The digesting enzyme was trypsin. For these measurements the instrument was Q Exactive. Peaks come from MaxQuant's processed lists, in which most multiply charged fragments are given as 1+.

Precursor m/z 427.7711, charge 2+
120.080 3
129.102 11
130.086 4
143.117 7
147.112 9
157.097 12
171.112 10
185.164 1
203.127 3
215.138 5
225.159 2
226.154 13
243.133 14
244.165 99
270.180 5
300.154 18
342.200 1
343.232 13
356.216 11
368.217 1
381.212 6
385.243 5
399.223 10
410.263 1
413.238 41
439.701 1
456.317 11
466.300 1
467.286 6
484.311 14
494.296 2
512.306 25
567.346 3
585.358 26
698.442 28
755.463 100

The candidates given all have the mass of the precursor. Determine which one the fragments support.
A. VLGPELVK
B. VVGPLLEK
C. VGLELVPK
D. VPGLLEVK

The peptide is VGLELVPK (C).

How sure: 99%
Marked peaks:
129.102  a2
130.086  y1-NH3
143.117  internal-GL-CO
147.112  y1
157.097  b2
171.112  internal-GL
215.138  internal-LE-CO
226.154  y2-H2O
243.133  internal-LE
244.165  y2
270.180  b3
300.154  internal-GLE
342.200  internal-ELV
343.232  y3
356.216  internal-LEL
381.212  b4-H2O
399.223  b4
413.238  internal-GLEL
456.317  y4
484.311  a5
494.296  b5-H2O
512.306  b5
567.346  y5-H2O
585.358  y5
698.442  y6
755.463  y7